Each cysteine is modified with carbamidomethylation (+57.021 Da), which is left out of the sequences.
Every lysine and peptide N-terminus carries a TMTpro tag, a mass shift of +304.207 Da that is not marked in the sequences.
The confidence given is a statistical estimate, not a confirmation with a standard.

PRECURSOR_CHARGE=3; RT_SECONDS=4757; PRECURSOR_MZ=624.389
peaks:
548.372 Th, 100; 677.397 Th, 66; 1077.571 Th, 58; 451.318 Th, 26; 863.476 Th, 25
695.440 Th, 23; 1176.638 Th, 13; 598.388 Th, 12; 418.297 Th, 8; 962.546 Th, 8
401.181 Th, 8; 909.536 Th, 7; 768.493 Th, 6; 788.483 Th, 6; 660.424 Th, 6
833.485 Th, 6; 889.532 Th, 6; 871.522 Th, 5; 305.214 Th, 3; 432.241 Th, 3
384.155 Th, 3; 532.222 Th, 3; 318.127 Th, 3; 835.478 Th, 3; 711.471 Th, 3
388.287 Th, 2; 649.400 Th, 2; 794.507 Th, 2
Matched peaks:
451.318,y1 +K
598.388,y2 +F
711.471,y3 +L
768.493,y4 +G
418.297,b1 +I
660.424,b3 +EI
788.483,b4 +Q
889.532,b5 +T
871.522,b5-H2O
305.214,whole tag
Candidate: IEIQTLTGLFK, probability 0.99
Calculated monoisotopic mass: 1870.1425 Da; Explained intensity: 20%; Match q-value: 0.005; Protein match: Caspase-6 (CASP6, P55212); Protein's organism: Homo sapiens; Neutral mass: 1870.145 Da; Stretches of unproven order: E2-I3, L6-T7

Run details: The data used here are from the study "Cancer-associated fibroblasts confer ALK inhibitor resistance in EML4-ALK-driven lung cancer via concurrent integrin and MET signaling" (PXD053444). Source species: Homo sapiens. Recorded for this sample: run type: fraction series; extract: whole proteome (no phospho-enrichment); tmt channels: vehicle (DMSO) or ALK inhibitor (AL1), monoculture or coculture with fibroblasts, 4 replicates each; fraction: 06. Digestion: trypsin. Instrument = Q Exactive.